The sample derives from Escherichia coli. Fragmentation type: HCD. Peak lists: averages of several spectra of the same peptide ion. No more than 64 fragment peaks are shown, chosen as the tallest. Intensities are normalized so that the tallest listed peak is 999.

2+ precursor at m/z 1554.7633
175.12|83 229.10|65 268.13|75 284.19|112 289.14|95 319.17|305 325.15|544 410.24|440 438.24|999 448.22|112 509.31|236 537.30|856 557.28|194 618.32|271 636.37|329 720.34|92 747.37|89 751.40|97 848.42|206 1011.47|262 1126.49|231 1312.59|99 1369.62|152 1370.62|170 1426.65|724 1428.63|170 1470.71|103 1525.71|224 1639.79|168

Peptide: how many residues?
A total of 30 residues.

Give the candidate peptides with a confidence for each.
Q(pyro)GVGLVVDPMSLQYLVGGSVDYTEGLEGSR
Confidence in the match: 99%
Other contenders: none in contention

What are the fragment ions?
  438.24 b5
  537.30 b6
  1426.65 y14
  325.15 b4
  410.24 a5
  636.37 b7
  319.17 y3
  618.32 y6
  1011.47 y9
  509.31 a6
  1126.49 y10
  1525.71 y15
  557.28 internal PMSLQ
  1370.62 y13 13C
  1369.62 y13
  448.22 y4
  1312.59 y12
  751.40 b8
  720.34 internal PMSLQY
  747.37 y7
  175.12 y1
  268.13 b3
  229.10 internal PM

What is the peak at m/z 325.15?
The peak at m/z 325.15 comes from b4, that is, the first 4 residues (QGVG), charge 1+.

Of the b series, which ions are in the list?
b3, b4, b5, b6, b7 and b8.

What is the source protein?
Iron-sulfur cluster insertion protein ErpA (erpA, P0ACC3), residues 65 to 94.